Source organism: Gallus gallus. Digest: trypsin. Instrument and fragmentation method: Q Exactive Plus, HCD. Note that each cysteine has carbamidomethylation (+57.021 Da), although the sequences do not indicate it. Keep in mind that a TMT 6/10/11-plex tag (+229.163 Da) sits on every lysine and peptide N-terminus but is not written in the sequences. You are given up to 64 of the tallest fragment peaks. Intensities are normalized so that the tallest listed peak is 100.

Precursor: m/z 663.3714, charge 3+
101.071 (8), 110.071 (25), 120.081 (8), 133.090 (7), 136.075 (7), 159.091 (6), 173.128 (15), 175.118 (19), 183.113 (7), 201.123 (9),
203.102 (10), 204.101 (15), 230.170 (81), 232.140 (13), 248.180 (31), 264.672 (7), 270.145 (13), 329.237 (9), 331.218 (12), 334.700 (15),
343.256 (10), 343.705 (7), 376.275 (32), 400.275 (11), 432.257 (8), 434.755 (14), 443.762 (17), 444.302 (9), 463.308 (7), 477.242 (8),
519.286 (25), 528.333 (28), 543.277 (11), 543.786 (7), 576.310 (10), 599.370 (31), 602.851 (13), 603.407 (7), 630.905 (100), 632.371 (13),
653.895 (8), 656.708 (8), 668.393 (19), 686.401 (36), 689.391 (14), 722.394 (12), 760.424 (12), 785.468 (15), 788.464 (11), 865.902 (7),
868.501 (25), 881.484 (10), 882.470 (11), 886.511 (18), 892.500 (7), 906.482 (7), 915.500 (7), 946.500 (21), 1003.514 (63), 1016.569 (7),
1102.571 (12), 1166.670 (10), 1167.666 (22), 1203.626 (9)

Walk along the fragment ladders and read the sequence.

Precursor m/z 663.3714 at 3+ works out to 1987.092 Da neutral mass.

Stepping through the y ions from the C-terminus, beginning from water plus a proton (19.018):
y1 175.118: +156.100 = R
y2 232.140: +57.022 = G
y4 432.257: +200.117 = a gap that fits L/I + S, or T + V (order open)
y5 519.286: +87.029 = S
y6 632.371: +113.085 = L/I
y7 760.424: +128.053 = Q
y 946.500: +186.076 = a gap that fits W, or A + D, or E + G (order open)
y 1003.514: +57.014 = G
y 1102.571: +99.057 = V
y 1203.626: +101.055 = T
Mass difference, last y ion to MH+: 784.47 = a gap that this step does not resolve

Starting from a proton (1.007), the b series reads from the N-terminus:
b1 329.237: +328.230 = V with the terminal +229.16
b2 400.275: +71.038 = A
b3 528.333: +128.058 = Q
b4 599.370: +71.037 = A
b5 686.401: +87.031 = S
b6 785.468: +99.067 = V
b7 886.511: +101.043 = T

That gives VAQASVTVG[gap 186.076]QLS[gap 200.117]GR; these steps do not settle the rest. L = Leu or Ile.

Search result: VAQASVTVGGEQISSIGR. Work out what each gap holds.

The gap of 186.076 is GE, calculated 186.064.
The gap of 200.117 is SI, calculated 200.116.
Whole peptide: calculated 1987.090 Da, measured 1987.092.

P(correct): 0.99
Fragment matches: 101.071 immonium Q, 175.118 y1, 230.170 tag ion, 232.140 y2, 329.237 b1, 400.275 b2, 432.257 y4, 519.286 y5, 528.333 b3, 543.277 y11-NH3²⁺, 599.370 b4, 632.371 y6, 668.393 b5-H2O, 686.401 b5, 760.424 y7, 785.468 b6, 868.501 b7-H2O, 886.511 b7, 946.500 y9, 1003.514 y10, 1102.571 y11, 1203.626 y12